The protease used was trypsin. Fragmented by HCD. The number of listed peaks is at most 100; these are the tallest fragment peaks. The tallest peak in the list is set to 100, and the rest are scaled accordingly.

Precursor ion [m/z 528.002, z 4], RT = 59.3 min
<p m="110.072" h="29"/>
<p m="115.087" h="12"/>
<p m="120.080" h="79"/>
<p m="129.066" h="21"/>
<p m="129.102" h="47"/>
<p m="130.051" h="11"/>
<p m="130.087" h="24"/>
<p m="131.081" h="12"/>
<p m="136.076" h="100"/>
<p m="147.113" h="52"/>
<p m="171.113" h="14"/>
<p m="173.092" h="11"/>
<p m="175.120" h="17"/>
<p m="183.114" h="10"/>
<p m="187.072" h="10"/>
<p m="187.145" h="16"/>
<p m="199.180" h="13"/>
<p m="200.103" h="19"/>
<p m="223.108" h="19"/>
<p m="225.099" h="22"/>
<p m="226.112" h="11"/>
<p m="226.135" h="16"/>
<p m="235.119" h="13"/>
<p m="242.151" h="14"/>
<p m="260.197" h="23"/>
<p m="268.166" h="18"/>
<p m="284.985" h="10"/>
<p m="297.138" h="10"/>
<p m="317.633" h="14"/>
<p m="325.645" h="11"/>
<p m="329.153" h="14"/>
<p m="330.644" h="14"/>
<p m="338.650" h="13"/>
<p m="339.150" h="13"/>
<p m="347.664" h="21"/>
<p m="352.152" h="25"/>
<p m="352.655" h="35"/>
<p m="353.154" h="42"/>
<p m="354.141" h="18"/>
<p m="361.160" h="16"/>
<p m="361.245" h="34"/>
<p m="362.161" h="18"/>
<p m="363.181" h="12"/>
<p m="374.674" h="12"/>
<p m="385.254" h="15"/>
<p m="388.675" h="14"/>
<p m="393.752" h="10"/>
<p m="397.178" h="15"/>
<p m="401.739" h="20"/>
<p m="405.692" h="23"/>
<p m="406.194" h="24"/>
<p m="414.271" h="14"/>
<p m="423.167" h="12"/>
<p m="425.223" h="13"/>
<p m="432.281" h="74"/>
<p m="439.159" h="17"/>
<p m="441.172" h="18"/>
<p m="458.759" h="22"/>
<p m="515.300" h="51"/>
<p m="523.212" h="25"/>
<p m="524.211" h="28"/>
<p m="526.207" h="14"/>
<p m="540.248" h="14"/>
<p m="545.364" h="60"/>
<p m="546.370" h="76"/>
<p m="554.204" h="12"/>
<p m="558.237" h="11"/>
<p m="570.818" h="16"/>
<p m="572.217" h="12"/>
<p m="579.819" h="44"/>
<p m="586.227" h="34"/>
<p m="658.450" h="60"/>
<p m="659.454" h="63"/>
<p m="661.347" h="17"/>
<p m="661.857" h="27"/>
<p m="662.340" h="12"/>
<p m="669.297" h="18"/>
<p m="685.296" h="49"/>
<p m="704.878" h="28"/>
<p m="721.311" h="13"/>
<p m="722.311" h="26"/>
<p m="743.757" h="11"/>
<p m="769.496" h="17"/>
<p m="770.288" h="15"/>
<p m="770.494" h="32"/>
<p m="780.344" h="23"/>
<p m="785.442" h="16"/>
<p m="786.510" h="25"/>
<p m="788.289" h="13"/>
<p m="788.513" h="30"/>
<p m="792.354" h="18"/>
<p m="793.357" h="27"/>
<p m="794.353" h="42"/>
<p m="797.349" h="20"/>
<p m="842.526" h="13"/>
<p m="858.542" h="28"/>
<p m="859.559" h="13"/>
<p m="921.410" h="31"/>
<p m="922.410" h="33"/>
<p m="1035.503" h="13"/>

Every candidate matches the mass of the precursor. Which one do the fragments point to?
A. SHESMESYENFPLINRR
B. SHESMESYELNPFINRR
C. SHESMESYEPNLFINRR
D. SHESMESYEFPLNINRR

Choice B, SHESMESYELNPFINRR.

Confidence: 99%
Matched peaks:
imm H 110.072
imm F 120.080
imm Y 136.076
y1 175.120
b2 225.099
y6^3 268.166
b3 354.141
y6^2 401.739
int. YEL 406.194
b4-H2O 423.167
b4 441.172
y7^2 458.759
y8^2 515.300
b5-H2O 554.204
y9-H2O^2 570.818
b5 572.217
y9^2 579.819
y10^2 661.347
y11^2 704.878
b7-H2O 770.288
y6-NH3 785.442
b7 788.289